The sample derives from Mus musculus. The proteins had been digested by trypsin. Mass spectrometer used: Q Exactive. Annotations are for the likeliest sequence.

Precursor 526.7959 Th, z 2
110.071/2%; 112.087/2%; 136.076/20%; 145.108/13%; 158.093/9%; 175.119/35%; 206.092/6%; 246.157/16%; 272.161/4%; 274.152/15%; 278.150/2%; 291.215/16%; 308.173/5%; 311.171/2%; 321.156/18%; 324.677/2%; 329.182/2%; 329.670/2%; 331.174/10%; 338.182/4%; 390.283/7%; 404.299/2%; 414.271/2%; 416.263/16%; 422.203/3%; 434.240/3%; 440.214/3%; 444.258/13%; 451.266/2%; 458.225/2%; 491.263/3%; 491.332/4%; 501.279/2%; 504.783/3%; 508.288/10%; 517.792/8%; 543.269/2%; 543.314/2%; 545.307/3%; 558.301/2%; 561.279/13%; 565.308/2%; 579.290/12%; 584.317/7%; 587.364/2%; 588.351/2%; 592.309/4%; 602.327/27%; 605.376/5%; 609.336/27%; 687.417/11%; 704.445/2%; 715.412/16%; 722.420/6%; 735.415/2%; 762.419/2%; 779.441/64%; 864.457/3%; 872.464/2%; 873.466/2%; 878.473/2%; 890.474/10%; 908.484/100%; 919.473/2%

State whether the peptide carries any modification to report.
Yes, list an iTRAQ 4-plex tag on the N-terminus.

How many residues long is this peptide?
Residues: 8.

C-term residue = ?
Arginine, R.

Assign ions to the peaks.
y1 (175.119), y2 (338.182), y3 (451.266), y4 (508.288), y5 (609.336), y6 (722.420), y7 (779.441), b1 (274.152), b2 (331.174), b3 (444.258), b4 (545.307), b5 (602.327), b6 (715.412), b7 (878.473), y1-NH3 (158.093), y2-NH3 (321.156), y3-NH3 (434.240), y4-NH3 (491.263), y5-NH3 (592.309), y7-NH3 (762.419), b5-H2O (584.317), a1 (246.157), a3 (416.263), a6 (687.417), p-H2O 2+ (517.792), internal GIT (272.161), internal GITG (329.182), imm R-NH3 (112.087), imm Y (136.076), whole tag (145.108)

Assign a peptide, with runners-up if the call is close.
* (+144.10)-EGITGLYR (0.98)

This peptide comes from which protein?
Mitochondrial carnitine/acylcarnitine carrier protein (Slc25a20, Q9Z2Z6), residues 66 to 73 (shared; other genes: 1).

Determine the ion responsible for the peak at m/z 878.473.
m/z 878.473 is assigned as b7, that is, the first 7 residues (EGITGLY), charge 1+.